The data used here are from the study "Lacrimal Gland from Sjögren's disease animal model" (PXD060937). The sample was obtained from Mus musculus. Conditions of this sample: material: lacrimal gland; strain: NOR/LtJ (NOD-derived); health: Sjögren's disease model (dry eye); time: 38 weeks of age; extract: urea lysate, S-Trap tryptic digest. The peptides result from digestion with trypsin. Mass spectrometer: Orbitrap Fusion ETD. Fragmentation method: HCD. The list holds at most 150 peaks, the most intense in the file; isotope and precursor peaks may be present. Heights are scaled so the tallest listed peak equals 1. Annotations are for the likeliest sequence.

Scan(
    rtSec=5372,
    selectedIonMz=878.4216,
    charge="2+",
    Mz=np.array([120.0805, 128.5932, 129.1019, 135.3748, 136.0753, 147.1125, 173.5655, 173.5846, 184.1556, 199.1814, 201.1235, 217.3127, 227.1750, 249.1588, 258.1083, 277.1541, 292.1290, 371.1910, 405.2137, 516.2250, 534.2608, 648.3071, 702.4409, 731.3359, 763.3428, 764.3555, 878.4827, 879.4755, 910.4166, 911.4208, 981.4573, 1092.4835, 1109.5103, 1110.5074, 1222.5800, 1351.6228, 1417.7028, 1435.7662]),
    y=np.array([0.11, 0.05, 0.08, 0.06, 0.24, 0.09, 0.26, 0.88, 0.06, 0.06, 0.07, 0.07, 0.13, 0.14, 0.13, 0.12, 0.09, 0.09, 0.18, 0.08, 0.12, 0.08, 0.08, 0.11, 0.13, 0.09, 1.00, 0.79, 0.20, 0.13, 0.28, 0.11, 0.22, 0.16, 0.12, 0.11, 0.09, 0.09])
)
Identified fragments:
m/z 147.11: y1 +K
m/z 648.31: y6
m/z 763.34: y7 +D
m/z 910.42: y8 +F
m/z 981.46: y9 +A
m/z 1109.51: y10 +Q
m/z 1222.58: y11 +L
m/z 1351.62: y12 +E
m/z 277.15: b2 +LY
m/z 405.21: b3 +Q
m/z 534.26: b4 +E
m/z 129.10: y1-H2O
m/z 1092.48: y10-NH3
m/z 731.34: y13-H2O^2+
m/z 249.16: a2
m/z 258.11: internal-QE
m/z 292.13: internal-YQ
m/z 371.19: internal-QEL
m/z 120.08: imm(F)
m/z 136.08: imm(Y)
m/z 911.42: y8 M+1
m/z 1110.51: y10 M+1
Plausible peptides:
1. LYQELQAFDATAEEK: 99%
Molecular formula: C78H118N18O28
Mass error: -4.4 ppm
Matched intensity: 44%
Neutral mass: 1754.829 Da
Termini: one end was not made by the enzyme
Order not shown by the fragments: L1-Y2, A10-E14